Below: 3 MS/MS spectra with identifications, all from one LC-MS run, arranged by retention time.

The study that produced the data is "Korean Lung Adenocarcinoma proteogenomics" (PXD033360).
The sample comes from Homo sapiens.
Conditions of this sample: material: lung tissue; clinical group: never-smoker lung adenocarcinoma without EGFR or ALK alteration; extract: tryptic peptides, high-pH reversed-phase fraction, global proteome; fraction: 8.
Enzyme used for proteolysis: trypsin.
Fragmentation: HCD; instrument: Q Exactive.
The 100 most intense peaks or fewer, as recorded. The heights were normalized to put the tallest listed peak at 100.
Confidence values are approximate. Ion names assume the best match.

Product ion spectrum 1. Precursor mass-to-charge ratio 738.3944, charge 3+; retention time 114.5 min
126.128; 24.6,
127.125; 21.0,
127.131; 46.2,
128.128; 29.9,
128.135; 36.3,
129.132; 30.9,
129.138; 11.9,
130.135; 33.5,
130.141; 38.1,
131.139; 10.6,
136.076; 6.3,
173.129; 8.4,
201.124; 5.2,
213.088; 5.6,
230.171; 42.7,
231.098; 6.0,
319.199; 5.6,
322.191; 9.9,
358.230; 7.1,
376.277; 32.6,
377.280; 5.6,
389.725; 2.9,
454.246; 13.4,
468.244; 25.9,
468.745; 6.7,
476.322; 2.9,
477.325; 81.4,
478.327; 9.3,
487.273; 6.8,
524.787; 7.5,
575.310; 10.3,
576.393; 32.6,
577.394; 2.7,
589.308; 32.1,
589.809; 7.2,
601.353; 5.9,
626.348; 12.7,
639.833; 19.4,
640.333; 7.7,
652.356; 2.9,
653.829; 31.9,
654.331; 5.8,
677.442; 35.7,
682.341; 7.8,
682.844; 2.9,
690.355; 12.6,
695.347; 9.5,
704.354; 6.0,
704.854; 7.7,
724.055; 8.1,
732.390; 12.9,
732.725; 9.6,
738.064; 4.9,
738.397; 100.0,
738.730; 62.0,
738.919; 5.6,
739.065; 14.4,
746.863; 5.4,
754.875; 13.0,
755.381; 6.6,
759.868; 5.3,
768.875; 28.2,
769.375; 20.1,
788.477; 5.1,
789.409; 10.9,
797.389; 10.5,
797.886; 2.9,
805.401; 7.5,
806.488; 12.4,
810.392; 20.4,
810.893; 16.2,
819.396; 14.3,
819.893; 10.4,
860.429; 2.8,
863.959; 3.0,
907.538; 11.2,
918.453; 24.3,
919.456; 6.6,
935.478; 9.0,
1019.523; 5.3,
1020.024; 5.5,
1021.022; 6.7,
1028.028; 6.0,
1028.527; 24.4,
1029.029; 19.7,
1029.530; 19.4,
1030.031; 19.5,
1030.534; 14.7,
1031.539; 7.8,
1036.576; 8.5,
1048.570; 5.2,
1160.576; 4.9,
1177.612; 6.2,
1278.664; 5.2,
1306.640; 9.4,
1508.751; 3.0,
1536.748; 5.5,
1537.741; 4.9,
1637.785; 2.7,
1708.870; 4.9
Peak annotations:
y1: 376.277
y2: 477.325
y3: 576.393
y4: 677.442
y5: 806.488
y6: 907.538
y7: 1036.576
y12++: 863.959
b1: 358.230
b2: 487.273
b3++: 322.191
b5: 935.478
b5++: 468.244
b6: 1048.570
b6++: 524.787
b7: 1177.612
b7++: 589.308
b8: 1306.640
b8++: 653.829
b9++: 704.354
b10: 1536.748
b10++: 768.875
b11: 1637.785
b11++: 819.396
y5-H2O: 788.477
b3-NH3: 626.348
b4-NH3: 789.409
b5-NH3: 918.453
b7-NH3: 1160.576
b9-H2O++: 695.347
b10-H2O++: 759.868
b11-H2O++: 810.392
a8: 1278.664
a10: 1508.751
parent-H2O+++: 732.390
parent+++: 738.397
int(TV-CO): 173.129
int(TV): 201.124
int(ET-H2O): 213.088
int(ET): 231.098
immonium Y: 136.076
cleaved tag: 230.171
tag reporter: 126.128
tag reporter: 127.125
tag reporter: 127.131
tag reporter: 128.128
tag reporter: 128.135
tag reporter: 129.132
tag reporter: 129.138
tag reporter: 130.135
tag reporter: 130.141
tag reporter: 131.139
y1 M+1: 377.280
b5++ M+1: 468.745
y2 M+1: 478.327
y3 M+1: 577.394
b7++ M+1: 589.809
b8++ M+1: 654.331
b9++ M+1: 704.854
parent-H2O+++ M+1: 732.725
parent+++ M+1: 738.730
parent+++ M+2: 739.065
b10++ M+1: 769.375
b11-H2O++ M+1: 810.893
b11++ M+1: 819.893
b5-NH3 M+1: 919.456
b10 M+1: 1537.741
Ranked matches:
1. [TMT6plex]-QERYEIEETETVTK[TMT6plex] (confidence 99%)
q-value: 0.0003
Species: Homo sapiens

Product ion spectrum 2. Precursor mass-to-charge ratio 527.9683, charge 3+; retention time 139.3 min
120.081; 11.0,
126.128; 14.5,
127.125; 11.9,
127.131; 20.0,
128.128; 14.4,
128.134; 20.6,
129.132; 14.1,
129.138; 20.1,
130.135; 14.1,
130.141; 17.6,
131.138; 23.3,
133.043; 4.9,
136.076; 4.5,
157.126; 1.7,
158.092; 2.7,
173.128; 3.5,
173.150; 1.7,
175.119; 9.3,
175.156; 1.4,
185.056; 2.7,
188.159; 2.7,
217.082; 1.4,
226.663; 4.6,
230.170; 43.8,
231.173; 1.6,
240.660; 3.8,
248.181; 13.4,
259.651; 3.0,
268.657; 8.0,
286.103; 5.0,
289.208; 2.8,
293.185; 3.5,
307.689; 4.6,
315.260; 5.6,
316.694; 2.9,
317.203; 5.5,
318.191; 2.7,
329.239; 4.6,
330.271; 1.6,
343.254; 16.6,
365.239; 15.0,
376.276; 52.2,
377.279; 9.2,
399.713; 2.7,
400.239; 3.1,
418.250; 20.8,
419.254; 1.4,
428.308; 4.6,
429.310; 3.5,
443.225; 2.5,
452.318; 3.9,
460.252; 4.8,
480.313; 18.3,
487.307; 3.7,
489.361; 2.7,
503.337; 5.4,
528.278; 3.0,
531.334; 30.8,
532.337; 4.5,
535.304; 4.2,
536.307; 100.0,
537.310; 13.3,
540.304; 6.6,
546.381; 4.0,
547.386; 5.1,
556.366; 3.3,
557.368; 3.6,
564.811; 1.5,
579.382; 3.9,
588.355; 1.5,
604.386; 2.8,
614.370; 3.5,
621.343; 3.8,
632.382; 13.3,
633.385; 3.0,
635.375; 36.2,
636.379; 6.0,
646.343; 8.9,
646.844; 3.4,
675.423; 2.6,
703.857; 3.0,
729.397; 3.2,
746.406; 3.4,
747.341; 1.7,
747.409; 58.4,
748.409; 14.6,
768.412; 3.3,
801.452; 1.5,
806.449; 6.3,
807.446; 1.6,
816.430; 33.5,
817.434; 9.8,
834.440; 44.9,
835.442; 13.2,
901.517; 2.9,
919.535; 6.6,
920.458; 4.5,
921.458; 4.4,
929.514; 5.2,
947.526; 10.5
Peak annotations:
y1: 376.276
y2: 536.307
y2++: 268.657
y3: 635.375
y3++: 318.191
b1: 317.203
b2: 418.250
b3: 531.334
b4: 632.382
b5: 747.409
b6: 834.440
b7: 947.526
b2-H2O: 400.239
b4-H2O: 614.370
b5-H2O: 729.397
b6-H2O: 816.430
b7-H2O: 929.514
a1: 289.208
a3: 503.337
a4: 604.386
a6: 806.449
a7: 919.535
int(TD): 217.082
immonium C(cam): 133.043
cleaved tag: 230.170
tag reporter: 126.128
tag reporter: 127.125
tag reporter: 127.131
tag reporter: 128.128
tag reporter: 128.134
tag reporter: 129.132
tag reporter: 129.138
tag reporter: 130.135
tag reporter: 130.141
tag reporter: 131.138
cleaved tag M+1: 231.173
y1 M+1: 377.279
b2 M+1: 419.254
b3 M+1: 532.337
y2 M+1: 537.310
b4 M+1: 633.385
y3 M+1: 636.379
b5 M+1: 748.409
a6 M+1: 807.446
b6-H2O M+1: 817.434
b6 M+1: 835.442
Ranked matches:
1. [TMT6plex]-STLTDSLVC[Carbamidomethyl]K[TMT6plex] (confidence 99%)
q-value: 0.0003
Species: Homo sapiens

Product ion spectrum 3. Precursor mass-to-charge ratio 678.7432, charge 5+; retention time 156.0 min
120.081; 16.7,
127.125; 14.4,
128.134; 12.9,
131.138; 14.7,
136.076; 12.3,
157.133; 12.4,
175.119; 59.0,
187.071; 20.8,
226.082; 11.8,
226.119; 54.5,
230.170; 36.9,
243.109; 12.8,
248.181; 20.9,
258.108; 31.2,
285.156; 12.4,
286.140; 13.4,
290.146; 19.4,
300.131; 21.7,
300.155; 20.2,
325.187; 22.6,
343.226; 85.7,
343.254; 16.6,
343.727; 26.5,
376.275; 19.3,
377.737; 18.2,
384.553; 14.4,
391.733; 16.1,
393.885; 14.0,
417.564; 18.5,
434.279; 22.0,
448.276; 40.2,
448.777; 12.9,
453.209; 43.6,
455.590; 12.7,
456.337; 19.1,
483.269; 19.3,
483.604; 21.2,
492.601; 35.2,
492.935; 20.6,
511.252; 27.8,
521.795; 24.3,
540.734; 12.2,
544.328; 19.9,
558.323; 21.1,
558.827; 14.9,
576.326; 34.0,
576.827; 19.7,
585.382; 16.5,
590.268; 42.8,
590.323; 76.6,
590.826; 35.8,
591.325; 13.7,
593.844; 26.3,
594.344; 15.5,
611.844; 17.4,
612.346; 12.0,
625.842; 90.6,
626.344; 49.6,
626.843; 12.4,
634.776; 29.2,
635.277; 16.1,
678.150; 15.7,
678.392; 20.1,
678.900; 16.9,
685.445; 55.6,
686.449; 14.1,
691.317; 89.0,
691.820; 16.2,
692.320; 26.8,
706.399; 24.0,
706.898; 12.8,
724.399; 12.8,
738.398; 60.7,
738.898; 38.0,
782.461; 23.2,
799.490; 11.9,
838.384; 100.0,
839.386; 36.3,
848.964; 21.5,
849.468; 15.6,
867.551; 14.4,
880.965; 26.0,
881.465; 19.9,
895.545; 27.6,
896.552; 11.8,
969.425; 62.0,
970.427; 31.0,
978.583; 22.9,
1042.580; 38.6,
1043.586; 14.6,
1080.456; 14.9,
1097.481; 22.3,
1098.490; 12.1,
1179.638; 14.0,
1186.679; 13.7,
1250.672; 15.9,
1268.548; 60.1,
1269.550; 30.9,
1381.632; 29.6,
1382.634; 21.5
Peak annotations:
y1: 175.119
y2: 290.146
y3: 453.209
y4: 590.268
y5: 691.317
y6: 838.384
y7: 969.425
y8: 1097.481
y10: 1268.548
y10++: 634.776
y11: 1381.632
b1: 343.254
b2: 456.337
b3: 585.382
y8-NH3: 1080.456
y8-NH3++: 540.734
b5-CH4SO: 782.461
b6-CH4SO: 895.545
b7-CH4SO: 1042.580
b8-CH4SO: 1179.638
b9-CH4SO: 1250.672
int(ADA): 258.108
int(LGN): 285.156
int(VAD): 286.140
int(GNQ): 300.131
int(DAI): 300.155
int(PQV): 325.187
int(PQVAD): 511.252
immonium F: 120.081
immonium Y: 136.076
cleaved tag: 230.170
tag reporter: 127.125
tag reporter: 128.134
tag reporter: 131.138
y10++ M+1: 635.277
y5 M+1: 692.320
y6 M+1: 839.386
b6-CH4SO M+1: 896.552
y7 M+1: 970.427
b7-CH4SO M+1: 1043.586
y8 M+1: 1098.490
y10 M+1: 1269.550
y11 M+1: 1382.634
Ranked matches:
1. [TMT6plex]-LLEM[Oxidation]NLM[Oxidation]HAPQVADAILGNQMFTHYDR (confidence 90%)
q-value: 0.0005
Species: Homo sapiens